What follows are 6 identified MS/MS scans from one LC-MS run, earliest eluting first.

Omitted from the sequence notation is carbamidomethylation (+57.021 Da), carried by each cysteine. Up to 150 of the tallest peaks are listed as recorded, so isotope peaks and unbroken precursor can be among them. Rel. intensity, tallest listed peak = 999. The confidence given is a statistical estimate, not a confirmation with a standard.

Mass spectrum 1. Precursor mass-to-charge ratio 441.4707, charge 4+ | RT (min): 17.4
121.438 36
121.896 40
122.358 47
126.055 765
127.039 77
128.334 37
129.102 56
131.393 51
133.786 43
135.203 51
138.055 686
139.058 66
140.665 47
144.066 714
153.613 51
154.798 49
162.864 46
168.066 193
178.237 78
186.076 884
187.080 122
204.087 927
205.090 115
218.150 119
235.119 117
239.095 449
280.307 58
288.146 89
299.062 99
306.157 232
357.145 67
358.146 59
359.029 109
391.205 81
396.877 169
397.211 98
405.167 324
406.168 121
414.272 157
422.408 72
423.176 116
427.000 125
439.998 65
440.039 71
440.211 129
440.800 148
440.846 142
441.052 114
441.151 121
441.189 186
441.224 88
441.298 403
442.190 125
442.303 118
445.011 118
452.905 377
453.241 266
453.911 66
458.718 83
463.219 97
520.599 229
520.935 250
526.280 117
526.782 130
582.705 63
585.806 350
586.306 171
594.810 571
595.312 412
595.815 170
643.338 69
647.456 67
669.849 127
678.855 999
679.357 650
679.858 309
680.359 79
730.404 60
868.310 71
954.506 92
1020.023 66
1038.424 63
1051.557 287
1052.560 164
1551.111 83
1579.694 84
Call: APHPSHTSQPVAK, carrying O-linked sugar of composition HexNAc2 (+406.159 Da) at an undetermined site
Estimated probability: 90%
Observed mass: 1761.854 Da
Ion assignments:
| m/z | ion |
|---|---|
| 218.150 | y2 |
| 414.272 | y4 |
| 730.404 | y7 |
| 954.506 | y9 |
| 1051.557 | y10 |
| 526.280 | y10++ |
| 594.810 | y11++ |
| 396.877 | y11+++ |
| 643.338 | y12++ |
| 306.157 | b3 |
| 129.102 | y1-H2O |
| 585.806 | y11-H2O++ |
| 288.146 | b3-H2O |
| 463.219 | b9-H2O++ |
| 138.055 | ox HexNAc fragment |
| 144.066 | ox HexNAc fragment |
| 168.066 | ox HexNAc-2H2O |
| 186.076 | ox HexNAc-H2O |
| 204.087 | ox HexNAc |
| 452.905 | Y0+++ |
| 520.599 | Y1+++ |
| 678.855 | Y0++ |
| 235.119 | int(PH) |
| 139.058 | ox HexNAc fragment M+1 |
| 187.080 | ox HexNAc-H2O M+1 |
| 205.090 | ox HexNAc M+1 |
| 397.211 | y11+++ M+1 |
| 453.241 | Y0+++ M+1 |
| 520.935 | Y1+++ M+1 |
| 526.782 | y10++ M+1 |
| 586.306 | y11-H2O++ M+1 |
| 595.312 | y11++ M+1 |
| 595.815 | y11++ M+2 |
| 679.357 | Y0++ M+1 |
| 679.858 | Y0++ M+2 |
| 680.359 | Y0++ M+3 |
| 1052.560 | y10 M+1 |

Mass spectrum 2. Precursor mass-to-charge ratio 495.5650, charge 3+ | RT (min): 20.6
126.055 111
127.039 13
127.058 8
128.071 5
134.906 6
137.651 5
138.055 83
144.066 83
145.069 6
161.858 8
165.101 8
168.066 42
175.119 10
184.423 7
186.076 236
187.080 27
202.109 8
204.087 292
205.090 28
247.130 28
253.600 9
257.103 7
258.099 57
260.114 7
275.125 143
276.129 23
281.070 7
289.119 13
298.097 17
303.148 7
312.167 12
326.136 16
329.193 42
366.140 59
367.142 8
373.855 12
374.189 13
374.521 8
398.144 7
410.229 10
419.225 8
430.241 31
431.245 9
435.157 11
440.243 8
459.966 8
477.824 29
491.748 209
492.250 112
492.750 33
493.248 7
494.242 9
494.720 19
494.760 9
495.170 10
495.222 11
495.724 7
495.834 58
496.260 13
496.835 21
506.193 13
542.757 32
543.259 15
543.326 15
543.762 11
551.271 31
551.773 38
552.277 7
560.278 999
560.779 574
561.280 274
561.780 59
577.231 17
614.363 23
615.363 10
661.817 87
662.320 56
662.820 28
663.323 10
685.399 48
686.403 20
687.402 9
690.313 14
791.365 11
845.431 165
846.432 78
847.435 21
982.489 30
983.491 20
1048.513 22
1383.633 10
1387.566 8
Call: HHCAAIT(O-HexNAc1Hex1)PGR
Estimated probability: 90%
Matched intensity: 85%; From protein: Golgi apparatus protein 1 (GLG1, Q92896); Location: 1077-1086; Observed mass: 1483.673 Da
Ion assignments:
| m/z | ion |
|---|---|
| 175.119 | y1 |
| 329.193 | y3 |
| 430.241 | y4 |
| 543.326 | y5 |
| 614.363 | y6 |
| 685.399 | y7 |
| 845.431 | y8 |
| 982.489 | y9 |
| 491.748 | y9++ |
| 275.125 | b2 |
| 435.157 | b3 |
| 506.193 | b4 |
| 577.231 | b5 |
| 289.119 | b5++ |
| 690.313 | b6 |
| 791.365 | b7 |
| 312.167 | y3-NH3 |
| 247.130 | a2 |
| 662.320 | a6 |
| 138.055 | ox HexNAc fragment |
| 144.066 | ox HexNAc fragment |
| 168.066 | ox HexNAc-2H2O |
| 186.076 | ox HexNAc-H2O |
| 204.087 | ox HexNAc |
| 366.140 | ox HexHexNAc |
| 373.855 | Y0+++ |
| 560.278 | Y0++ |
| 661.817 | Y1++ |
| 298.097 | int(HC) |
| 145.069 | ox HexNAc fragment M+1 |
| 187.080 | ox HexNAc-H2O M+1 |
| 205.090 | ox HexNAc M+1 |
| 276.129 | b2 M+1 |
| 367.142 | ox HexHexNAc M+1 |
| 374.189 | Y0+++ M+1 |
| 374.521 | Y0+++ M+2 |
| 431.245 | y4 M+1 |
| 492.250 | y9++ M+1 |
| 492.750 | y9++ M+2 |
| 493.248 | y9++ M+3 |
| 560.779 | Y0++ M+1 |
| 561.280 | Y0++ M+2 |
| 561.780 | Y0++ M+3 |
| 615.363 | y6 M+1 |
| 663.323 | a6 M+1 |
| 686.403 | y7 M+1 |
| 687.402 | y7 M+2 |
| 846.432 | y8 M+1 |
| 847.435 | y8 M+2 |
| 983.491 | y9 M+1 |

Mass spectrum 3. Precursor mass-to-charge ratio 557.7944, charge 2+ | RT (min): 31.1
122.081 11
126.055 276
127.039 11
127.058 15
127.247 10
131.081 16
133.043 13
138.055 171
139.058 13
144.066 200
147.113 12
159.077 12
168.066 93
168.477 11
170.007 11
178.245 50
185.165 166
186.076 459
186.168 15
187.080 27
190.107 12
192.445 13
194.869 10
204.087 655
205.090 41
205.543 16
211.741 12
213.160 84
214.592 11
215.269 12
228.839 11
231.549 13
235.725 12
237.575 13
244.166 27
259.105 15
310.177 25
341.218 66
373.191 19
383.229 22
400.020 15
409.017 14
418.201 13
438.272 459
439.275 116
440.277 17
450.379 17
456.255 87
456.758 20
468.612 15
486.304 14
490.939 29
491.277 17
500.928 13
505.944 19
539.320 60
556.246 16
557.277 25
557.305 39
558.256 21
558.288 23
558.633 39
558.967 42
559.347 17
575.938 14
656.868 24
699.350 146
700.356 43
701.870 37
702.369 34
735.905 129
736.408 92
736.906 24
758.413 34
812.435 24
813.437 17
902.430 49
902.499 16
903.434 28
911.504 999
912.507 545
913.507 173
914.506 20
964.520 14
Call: VLCT(O-HexNAc1)PPPK
Estimated probability: 90%
Matched intensity: 76%; From protein: Membrane cofactor protein (CD46, P15529); Location: 160-167; Observed mass: 1113.574 Da
Ion assignments:
| m/z | ion |
|---|---|
| 147.113 | y1 |
| 244.166 | y2 |
| 341.218 | y3 |
| 438.272 | y4 |
| 539.320 | y5 |
| 699.350 | y6 |
| 812.435 | y7 |
| 213.160 | b2 |
| 373.191 | b3 |
| 185.165 | a2 |
| 138.055 | ox HexNAc fragment |
| 144.066 | ox HexNAc fragment |
| 168.066 | ox HexNAc-2H2O |
| 186.076 | ox HexNAc-H2O |
| 204.087 | ox HexNAc |
| 456.255 | Y0++ |
| 911.504 | Y0 |
| 133.043 | imm C(cam) |
| 139.058 | ox HexNAc fragment M+1 |
| 186.168 | a2 M+1 |
| 187.080 | ox HexNAc-H2O M+1 |
| 205.090 | ox HexNAc M+1 |
| 439.275 | y4 M+1 |
| 440.277 | y4 M+2 |
| 456.758 | Y0++ M+1 |
| 700.356 | y6 M+1 |
| 813.437 | y7 M+1 |
| 912.507 | Y0 M+1 |
| 913.507 | Y0 M+2 |
| 914.506 | Y0 M+3 |

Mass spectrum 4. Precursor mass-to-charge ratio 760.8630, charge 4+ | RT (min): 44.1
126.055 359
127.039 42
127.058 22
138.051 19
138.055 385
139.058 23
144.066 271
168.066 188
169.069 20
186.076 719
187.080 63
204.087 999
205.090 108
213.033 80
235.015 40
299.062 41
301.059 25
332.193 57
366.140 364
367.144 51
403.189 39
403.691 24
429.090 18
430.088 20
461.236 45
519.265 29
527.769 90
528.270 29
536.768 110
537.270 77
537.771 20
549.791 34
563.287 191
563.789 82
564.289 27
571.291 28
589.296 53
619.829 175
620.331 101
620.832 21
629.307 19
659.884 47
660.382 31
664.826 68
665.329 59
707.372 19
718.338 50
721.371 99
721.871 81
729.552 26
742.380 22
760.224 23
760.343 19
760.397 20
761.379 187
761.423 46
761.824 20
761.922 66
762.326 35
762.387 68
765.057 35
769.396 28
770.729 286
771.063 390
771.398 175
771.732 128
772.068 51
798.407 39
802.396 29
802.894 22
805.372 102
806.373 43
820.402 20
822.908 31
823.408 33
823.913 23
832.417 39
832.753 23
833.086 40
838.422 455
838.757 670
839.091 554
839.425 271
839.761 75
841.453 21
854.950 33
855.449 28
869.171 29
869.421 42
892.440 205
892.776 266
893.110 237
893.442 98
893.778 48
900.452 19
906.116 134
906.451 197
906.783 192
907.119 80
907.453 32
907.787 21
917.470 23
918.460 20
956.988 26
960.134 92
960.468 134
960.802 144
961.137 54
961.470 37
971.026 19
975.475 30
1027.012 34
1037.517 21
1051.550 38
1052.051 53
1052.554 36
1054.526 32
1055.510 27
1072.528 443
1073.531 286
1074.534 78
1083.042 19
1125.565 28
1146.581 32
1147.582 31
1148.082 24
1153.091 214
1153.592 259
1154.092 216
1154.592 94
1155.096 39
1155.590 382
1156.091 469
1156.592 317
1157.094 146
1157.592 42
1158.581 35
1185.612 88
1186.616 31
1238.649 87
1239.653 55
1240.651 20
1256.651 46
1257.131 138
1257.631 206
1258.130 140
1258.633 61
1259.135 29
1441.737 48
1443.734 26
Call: SSSSRTPLTHALPGLSEQEGQK plus O-linked sugar of composition HexNAc2Hex2 (+730.264 Da), site not determined
Estimated probability: 90%
Observed mass: 3039.423 Da
Ion assignments:
| m/z | ion |
|---|---|
| 332.193 | y3 |
| 461.236 | y4 |
| 589.296 | y5 |
| 718.338 | y6 |
| 805.372 | y7 |
| 403.189 | y7++ |
| 918.460 | y8 |
| 975.475 | y9 |
| 1072.528 | y10 |
| 536.768 | y10++ |
| 1185.612 | y11 |
| 1256.651 | y12 |
| 917.470 | b9 |
| 1054.526 | b10 |
| 527.769 | b10++ |
| 1125.565 | b11 |
| 563.287 | b11++ |
| 1238.649 | b12 |
| 619.829 | b12++ |
| 1055.510 | y10-NH3 |
| 798.407 | b8-H2O |
| 900.452 | b9-NH3 |
| 138.055 | ox HexNAc fragment |
| 144.066 | ox HexNAc fragment |
| 168.066 | ox HexNAc-2H2O |
| 186.076 | ox HexNAc-H2O |
| 204.087 | ox HexNAc |
| 366.140 | ox HexHexNAc |
| 770.729 | Y0+++ |
| 838.422 | Y1+++ |
| 1155.590 | Y0++ |
| 1257.131 | Y1++ |
| 139.058 | ox HexNAc fragment M+1 |
| 169.069 | ox HexNAc-2H2O M+1 |
| 187.080 | ox HexNAc-H2O M+1 |
| 205.090 | ox HexNAc M+1 |
| 367.144 | ox HexHexNAc M+1 |
| 403.691 | y7++ M+1 |
| 528.270 | b10++ M+1 |
| 537.270 | y10++ M+1 |
| 537.771 | y10++ M+2 |
| 563.789 | b11++ M+1 |
| 564.289 | b11++ M+2 |
| 620.331 | b12++ M+1 |
| 620.832 | b12++ M+2 |
| 771.063 | Y0+++ M+1 |
| 771.398 | Y0+++ M+2 |
| 771.732 | Y0+++ M+3 |
| 806.373 | y7 M+1 |
| 838.757 | Y1+++ M+1 |
| 839.091 | Y1+++ M+2 |
| 839.425 | Y1+++ M+3 |
| 1073.531 | y10 M+1 |
| 1074.534 | y10 M+2 |
| 1156.091 | Y0++ M+1 |
| 1156.592 | Y0++ M+2 |
| 1157.094 | Y0++ M+3 |
| 1186.616 | y11 M+1 |
| 1239.653 | b12 M+1 |
| 1240.651 | b12 M+2 |
| 1257.631 | Y1++ M+1 |
| 1258.130 | Y1++ M+2 |
| 1258.633 | Y1++ M+3 |

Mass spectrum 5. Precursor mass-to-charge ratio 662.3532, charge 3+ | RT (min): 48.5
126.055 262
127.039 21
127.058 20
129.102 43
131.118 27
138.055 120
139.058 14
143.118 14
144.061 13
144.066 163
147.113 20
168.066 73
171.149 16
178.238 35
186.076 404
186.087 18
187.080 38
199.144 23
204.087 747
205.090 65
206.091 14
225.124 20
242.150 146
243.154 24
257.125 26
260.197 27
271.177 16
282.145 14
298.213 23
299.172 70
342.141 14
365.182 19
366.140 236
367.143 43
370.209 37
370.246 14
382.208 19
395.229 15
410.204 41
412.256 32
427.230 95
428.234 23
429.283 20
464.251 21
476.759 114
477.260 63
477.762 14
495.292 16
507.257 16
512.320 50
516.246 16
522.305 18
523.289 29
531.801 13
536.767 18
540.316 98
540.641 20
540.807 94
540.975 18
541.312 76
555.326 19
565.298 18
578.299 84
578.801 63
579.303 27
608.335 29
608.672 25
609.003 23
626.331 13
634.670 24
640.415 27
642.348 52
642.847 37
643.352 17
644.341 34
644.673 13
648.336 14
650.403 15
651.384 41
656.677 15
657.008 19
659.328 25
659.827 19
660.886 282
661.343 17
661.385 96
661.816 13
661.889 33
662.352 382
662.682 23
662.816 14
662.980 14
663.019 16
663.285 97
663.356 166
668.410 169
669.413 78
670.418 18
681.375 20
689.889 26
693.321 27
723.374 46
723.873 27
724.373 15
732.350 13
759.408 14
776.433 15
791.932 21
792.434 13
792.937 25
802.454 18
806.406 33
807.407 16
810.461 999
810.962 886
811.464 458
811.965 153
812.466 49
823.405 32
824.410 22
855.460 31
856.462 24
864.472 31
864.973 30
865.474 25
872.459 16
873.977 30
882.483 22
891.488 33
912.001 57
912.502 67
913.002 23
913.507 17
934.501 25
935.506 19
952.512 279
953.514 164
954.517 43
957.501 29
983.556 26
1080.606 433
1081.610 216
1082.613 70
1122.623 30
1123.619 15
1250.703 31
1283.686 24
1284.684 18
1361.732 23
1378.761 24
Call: KLQQGIPPS(O-HexNAc1Hex1)GPAGELK
Estimated probability: 90%
Matched intensity: 65%; From protein: Nucleobindin-2 (NUCB2, P80303); Location: 400-415; Observed mass: 1984.038 Da
Ion assignments:
| m/z | ion |
|---|---|
| 147.113 | y1 |
| 260.197 | y2 |
| 855.460 | y9 |
| 952.512 | y10 |
| 476.759 | y10++ |
| 1122.623 | y12 |
| 370.246 | b3 |
| 555.326 | b5 |
| 668.410 | b6 |
| 129.102 | y1-H2O |
| 934.501 | y10-H2O |
| 650.403 | b6-H2O |
| 651.384 | b6-NH3 |
| 640.415 | a6 |
| 138.055 | ox HexNAc fragment |
| 144.066 | ox HexNAc fragment |
| 168.066 | ox HexNAc-2H2O |
| 186.076 | ox HexNAc-H2O |
| 204.087 | ox HexNAc |
| 366.140 | ox HexHexNAc |
| 540.641 | Y0+++ |
| 608.335 | Y1+++ |
| 810.461 | Y0++ |
| 912.001 | Y1++ |
| 662.352 | parent+++ |
| 186.087 | int(QG) |
| 242.150 | int(LQ) |
| 257.125 | int(QQ) |
| 282.145 | int(PPS) |
| 299.172 | int(QGI) |
| 370.209 | int(LQQ) |
| 395.229 | int(IPPS) |
| 410.204 | int(PSGPA) |
| 427.230 | int(LQQG) |
| 507.257 | int(PPSGPA) |
| 139.058 | ox HexNAc fragment M+1 |
| 187.080 | ox HexNAc-H2O M+1 |
| 205.090 | ox HexNAc M+1 |
| 206.091 | ox HexNAc M+2 |
| 243.154 | int(LQ) M+1 |
| 367.143 | ox HexHexNAc M+1 |
| 428.234 | int(LQQG) M+1 |
| 477.260 | y10++ M+1 |
| 477.762 | y10++ M+2 |
| 540.975 | Y0+++ M+1 |
| 608.672 | Y1+++ M+1 |
| 609.003 | Y1+++ M+2 |
| 662.682 | parent+++ M+1 |
| 663.019 | parent+++ M+2 |
| 669.413 | b6 M+1 |
| 670.418 | b6 M+2 |
| 810.962 | Y0++ M+1 |
| 811.464 | Y0++ M+2 |
| 811.965 | Y0++ M+3 |
| 856.462 | y9 M+1 |
| 912.502 | Y1++ M+1 |
| 913.002 | Y1++ M+2 |
| 913.507 | Y1++ M+3 |
| 935.506 | y10-H2O M+1 |
| 953.514 | y10 M+1 |
| 954.517 | y10 M+2 |
| 1123.619 | y12 M+1 |

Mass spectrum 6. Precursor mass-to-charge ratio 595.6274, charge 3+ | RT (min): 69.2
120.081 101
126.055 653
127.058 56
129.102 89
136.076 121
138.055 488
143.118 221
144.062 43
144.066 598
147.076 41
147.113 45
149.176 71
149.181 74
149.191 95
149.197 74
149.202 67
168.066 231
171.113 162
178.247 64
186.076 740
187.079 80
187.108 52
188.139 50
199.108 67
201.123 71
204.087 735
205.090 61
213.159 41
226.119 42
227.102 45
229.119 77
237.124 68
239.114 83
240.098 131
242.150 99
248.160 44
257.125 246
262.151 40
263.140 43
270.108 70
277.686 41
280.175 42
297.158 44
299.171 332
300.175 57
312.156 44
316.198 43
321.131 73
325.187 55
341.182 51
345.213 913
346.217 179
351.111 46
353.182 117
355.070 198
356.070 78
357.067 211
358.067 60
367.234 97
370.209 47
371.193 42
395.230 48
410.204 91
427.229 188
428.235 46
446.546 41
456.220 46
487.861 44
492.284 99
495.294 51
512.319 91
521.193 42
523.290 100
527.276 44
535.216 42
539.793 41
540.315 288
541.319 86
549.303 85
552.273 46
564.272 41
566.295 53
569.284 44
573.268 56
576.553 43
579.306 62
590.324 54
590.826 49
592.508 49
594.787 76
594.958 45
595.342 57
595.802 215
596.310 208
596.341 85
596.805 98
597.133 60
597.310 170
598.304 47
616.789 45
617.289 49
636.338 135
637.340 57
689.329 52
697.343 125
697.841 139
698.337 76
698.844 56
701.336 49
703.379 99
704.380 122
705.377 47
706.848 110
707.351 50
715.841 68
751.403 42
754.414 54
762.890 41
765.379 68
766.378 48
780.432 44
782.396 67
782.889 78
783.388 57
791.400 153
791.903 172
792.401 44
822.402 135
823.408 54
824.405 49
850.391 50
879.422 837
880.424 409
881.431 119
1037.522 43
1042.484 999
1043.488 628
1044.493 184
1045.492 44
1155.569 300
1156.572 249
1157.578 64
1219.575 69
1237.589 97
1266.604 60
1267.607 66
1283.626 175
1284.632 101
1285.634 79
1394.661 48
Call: GIQQLYGGESGFPTK + O-linked sugar of composition HexNAc1 (+203.079 Da) (site open)
Estimated probability: 90%
Observed mass: 1783.860 Da
Ion assignments:
| m/z | ion |
|---|---|
| 147.113 | y1 |
| 248.160 | y2 |
| 345.213 | y3 |
| 492.284 | y4 |
| 549.303 | y5 |
| 636.338 | y6 |
| 765.379 | y7 |
| 822.402 | y8 |
| 879.422 | y9 |
| 1042.484 | y10 |
| 1155.569 | y11 |
| 1283.626 | y12 |
| 171.113 | b2 |
| 299.171 | b3 |
| 427.229 | b4 |
| 540.315 | b5 |
| 703.379 | b6 |
| 1237.589 | b12 |
| 129.102 | y1-H2O |
| 569.284 | y11-H2O++ |
| 1266.604 | y12-NH3 |
| 1394.661 | y13-NH3 |
| 697.343 | y13-H2O++ |
| 410.204 | b4-NH3 |
| 523.290 | b5-NH3 |
| 1219.575 | b12-H2O |
| 143.118 | a2 |
| 512.319 | a5 |
| 138.055 | ox HexNAc fragment |
| 144.066 | ox HexNAc fragment |
| 168.066 | ox HexNAc-2H2O |
| 186.076 | ox HexNAc-H2O |
| 204.087 | ox HexNAc |
| 791.400 | Y0++ |
| 199.108 | int(PT) |
| 242.150 | int(IQ) |
| 257.125 | int(QQ) |
| 370.209 | int(IQQ) |
| 120.081 | imm F |
| 136.076 | imm Y |
| 187.079 | ox HexNAc-H2O M+1 |
| 205.090 | ox HexNAc M+1 |
| 300.175 | b3 M+1 |
| 346.217 | y3 M+1 |
| 428.235 | b4 M+1 |
| 541.319 | b5 M+1 |
| 637.340 | y6 M+1 |
| 697.841 | y13-H2O++ M+1 |
| 698.337 | y13-H2O++ M+2 |
| 698.844 | y13-H2O++ M+3 |
| 766.378 | y7 M+1 |
| 791.903 | Y0++ M+1 |
| 792.401 | Y0++ M+2 |
| 823.408 | y8 M+1 |
| 824.405 | y8 M+2 |
| 880.424 | y9 M+1 |
| 881.431 | y9 M+2 |
| 1043.488 | y10 M+1 |
| 1044.493 | y10 M+2 |
| 1045.492 | y10 M+3 |
| 1156.572 | y11 M+1 |
| 1157.578 | y11 M+2 |
| 1267.607 | y12-NH3 M+1 |
| 1284.632 | y12 M+1 |
| 1285.634 | y12 M+2 |

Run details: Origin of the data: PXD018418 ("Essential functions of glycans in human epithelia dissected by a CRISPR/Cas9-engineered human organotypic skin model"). Source organism: Homo sapiens. Human N/TERT-1 keratinocytes, used to build CRISPR/Cas9-engineered organotypic skin tissues, were profiled for O-GalNAc glycoproteome. Digests were desialylated, enriched by Jacalin lectin weak affinity chromatography and fractionated at high pH before ETD/HCD analysis. The sample: run type: fraction series; strain: N/TERT-1 keratinocytes; material: cells; medium: Keratinocyte Serum-free Medium; extract: Jacalin LWAC O-GalNAc glycopeptide enrichment after neuraminidase; fraction: high pH fraction 3. The sample was digested using trypsin. For these measurements the instrument was Orbitrap Fusion Lumos.